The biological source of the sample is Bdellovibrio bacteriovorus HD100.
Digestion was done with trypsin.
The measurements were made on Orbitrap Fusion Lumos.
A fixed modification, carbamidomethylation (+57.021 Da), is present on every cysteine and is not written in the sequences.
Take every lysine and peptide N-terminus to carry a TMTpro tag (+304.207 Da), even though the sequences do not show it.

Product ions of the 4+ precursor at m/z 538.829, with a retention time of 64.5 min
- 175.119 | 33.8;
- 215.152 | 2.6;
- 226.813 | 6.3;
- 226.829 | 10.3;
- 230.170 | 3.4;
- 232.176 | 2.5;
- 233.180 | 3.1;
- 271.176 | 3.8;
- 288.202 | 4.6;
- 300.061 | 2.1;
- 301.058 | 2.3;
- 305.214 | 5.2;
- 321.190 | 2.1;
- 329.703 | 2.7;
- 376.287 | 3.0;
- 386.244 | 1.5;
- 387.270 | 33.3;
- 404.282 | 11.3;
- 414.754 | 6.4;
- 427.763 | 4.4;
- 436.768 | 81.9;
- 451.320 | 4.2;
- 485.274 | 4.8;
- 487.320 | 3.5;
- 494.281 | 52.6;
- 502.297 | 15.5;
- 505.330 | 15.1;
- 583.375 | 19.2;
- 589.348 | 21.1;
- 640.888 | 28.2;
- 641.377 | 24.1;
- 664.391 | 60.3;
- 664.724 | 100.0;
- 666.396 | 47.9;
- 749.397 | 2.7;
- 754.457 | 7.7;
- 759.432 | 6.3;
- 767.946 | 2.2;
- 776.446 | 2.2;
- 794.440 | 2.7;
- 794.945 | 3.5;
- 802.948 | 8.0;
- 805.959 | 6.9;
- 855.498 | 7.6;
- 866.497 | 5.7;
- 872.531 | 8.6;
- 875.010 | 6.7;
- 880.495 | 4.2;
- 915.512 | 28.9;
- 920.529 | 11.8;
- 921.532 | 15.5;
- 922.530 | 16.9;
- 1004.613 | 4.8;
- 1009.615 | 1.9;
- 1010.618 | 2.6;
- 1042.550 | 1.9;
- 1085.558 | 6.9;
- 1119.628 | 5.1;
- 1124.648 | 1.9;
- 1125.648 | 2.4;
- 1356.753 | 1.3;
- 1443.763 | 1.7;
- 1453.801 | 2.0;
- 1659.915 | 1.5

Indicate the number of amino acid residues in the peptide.
The peptide is 13 residues long.

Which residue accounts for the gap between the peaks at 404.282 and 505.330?
The peaks are 101.048 apart, matching threonine (T) with residue mass 101.048.

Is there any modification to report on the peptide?
The answer is no.

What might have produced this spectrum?
1) VTIKDDTIRDVIR: very strong

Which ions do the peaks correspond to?
175.12 (y1 +R), 288.20 (y2 +I), 387.27 (y3 +V), 502.30 (y4 +D), 329.70 (y5²⁺ +R), 386.24 (y6²⁺ +I), 872.53 (y7 +T), 436.77 (y7²⁺), 494.28 (y8²⁺ +D), 767.95 (y10²⁺ +KD), 875.01 (y12²⁺ +TI), 404.28 (b1 +V), 505.33 (b2 +T), 583.38 (b5²⁺ +IKD), 640.89 (b6²⁺ +D), 589.35 (b10³⁺), 271.18 (y2-NH3), 485.27 (y4-NH3), 641.38 (y5-NH3), 321.19 (y5-NH3²⁺), 754.46 (y6-NH3), 855.50 (y7-NH3), 427.76 (y7-H2O²⁺), 1085.56 (y9-NH3), 759.43 (y10-NH3²⁺), 866.50 (y12-NH3²⁺), 487.32 (b2-H2O), 376.29 (a1), 776.45 (int IKDD), 305.21 (whole tag)

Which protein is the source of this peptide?
Lon protease (lon, Q6MH16), residues 520 to 532.